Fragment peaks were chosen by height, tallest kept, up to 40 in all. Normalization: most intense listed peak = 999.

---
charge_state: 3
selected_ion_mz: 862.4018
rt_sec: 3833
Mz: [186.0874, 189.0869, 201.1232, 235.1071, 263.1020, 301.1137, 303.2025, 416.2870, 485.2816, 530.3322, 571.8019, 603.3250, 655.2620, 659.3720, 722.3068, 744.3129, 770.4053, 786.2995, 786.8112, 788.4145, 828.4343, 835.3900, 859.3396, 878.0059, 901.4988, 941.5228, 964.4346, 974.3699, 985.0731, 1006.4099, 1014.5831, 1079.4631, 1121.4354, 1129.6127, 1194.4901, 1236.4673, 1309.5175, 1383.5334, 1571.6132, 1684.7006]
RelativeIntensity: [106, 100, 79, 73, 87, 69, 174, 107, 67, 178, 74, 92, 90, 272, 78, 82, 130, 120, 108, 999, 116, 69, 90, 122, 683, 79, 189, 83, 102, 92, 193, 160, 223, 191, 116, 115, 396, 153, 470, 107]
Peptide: TSFDDRLEDDDFDLIEENLGVK 0.99
Chemical formula: C111H169N27O44
Precursor mass error: +0.7 ppm
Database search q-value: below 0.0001
Observed mass: 2584.184 Da
Residues the ladder does not order: T1-S2, F3-R6, G20-K22
Matched peaks: 303.2025 is y3, 416.2870 is y4, 530.3322 is y5, 659.3720 is y6, 788.4145 is y7, 901.4988 is y8, 1014.5831 is y9, 1129.6127 is y10, 189.0869 is b2, 722.3068 is b6, 835.3900 is b7, 964.4346 is b8, 1079.4631 is b9, 1194.4901 is b10, 1309.5175 is b11, 655.2620 is b11 2+, 1571.6132 is b13, 1684.7006 is b14, 770.4053 is y7-H2O, 235.1071 is SF internal, 263.1020 is FD internal

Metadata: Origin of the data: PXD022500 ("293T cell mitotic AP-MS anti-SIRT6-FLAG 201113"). The sample was taken from Homo sapiens. Sample details: strain: HEK293T; material: cells; treatment: paclitaxel (mitotic arrest); time: mitosis; medium: DMEM with 10% fetal bovine serum; extract: anti-FLAG immunoprecipitation, in-gel digest. The protease here was trypsin. Acquisition: HCD on Q Exactive HF.